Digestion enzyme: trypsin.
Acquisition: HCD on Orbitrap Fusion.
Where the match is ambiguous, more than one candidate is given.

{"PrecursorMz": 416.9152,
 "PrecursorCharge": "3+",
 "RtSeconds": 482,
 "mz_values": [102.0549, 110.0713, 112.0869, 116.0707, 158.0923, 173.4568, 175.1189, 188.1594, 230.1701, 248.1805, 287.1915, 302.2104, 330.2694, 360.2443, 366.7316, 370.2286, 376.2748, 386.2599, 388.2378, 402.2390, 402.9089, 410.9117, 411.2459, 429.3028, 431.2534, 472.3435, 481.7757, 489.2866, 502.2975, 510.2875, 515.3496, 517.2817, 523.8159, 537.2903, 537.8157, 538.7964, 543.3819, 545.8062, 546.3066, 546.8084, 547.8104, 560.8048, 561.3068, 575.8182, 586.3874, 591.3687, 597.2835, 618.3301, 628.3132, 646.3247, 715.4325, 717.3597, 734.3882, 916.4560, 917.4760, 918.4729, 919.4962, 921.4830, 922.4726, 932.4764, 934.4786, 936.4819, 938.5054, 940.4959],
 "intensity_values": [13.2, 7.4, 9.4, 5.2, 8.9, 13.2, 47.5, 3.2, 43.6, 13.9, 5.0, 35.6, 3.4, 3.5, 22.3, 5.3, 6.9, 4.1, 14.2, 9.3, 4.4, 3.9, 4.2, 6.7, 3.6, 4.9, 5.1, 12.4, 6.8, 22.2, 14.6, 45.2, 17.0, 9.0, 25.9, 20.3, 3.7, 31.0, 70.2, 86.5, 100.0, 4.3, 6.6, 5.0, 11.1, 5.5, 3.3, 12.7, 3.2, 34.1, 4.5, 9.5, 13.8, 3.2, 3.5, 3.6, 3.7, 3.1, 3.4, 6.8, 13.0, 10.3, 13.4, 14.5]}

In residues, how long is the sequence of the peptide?
Its length is 7 residues.

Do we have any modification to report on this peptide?
Yes, the following: a TMT 6/10/11-plex tag on the N-terminus and a TMT 6/10/11-plex tag on K6.

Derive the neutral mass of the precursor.
M = (m/z − 1.00728) × 3 = 1247.724 Da.

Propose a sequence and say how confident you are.
(tmt)-GTEEAK(tmt)R - 99%

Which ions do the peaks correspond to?
175.1189 -> y_1, 302.2104 -> y_3^2, 366.7316 -> y_4^2, 431.2534 -> y_5^2, 481.7757 -> y_6^2, 287.1915 -> b_1, 388.2378 -> b_2, 517.2817 -> b_3, 646.3247 -> b_4, 717.3597 -> b_5, 537.8157 -> b_6^2, 158.0923 -> y_1-NH3, 515.3496 -> y_2-NH3, 586.3874 -> y_3-NH3, 715.4325 -> y_4-NH3, 370.2286 -> b_2-H2O, 628.3132 -> b_4-H2O, 360.2443 -> a_2, 489.2866 -> a_3, 618.3301 -> a_4, 410.9117 -> precursor-H2O^3, 102.0549 -> imm E, 112.0869 -> imm R-NH3, 230.1701 -> tag ion, 411.2459 -> precursor-H2O^3+i

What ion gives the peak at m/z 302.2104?
The identity of the m/z 302.2104 peak is y_3^2: the last 3 residues (AKR), charge 2+.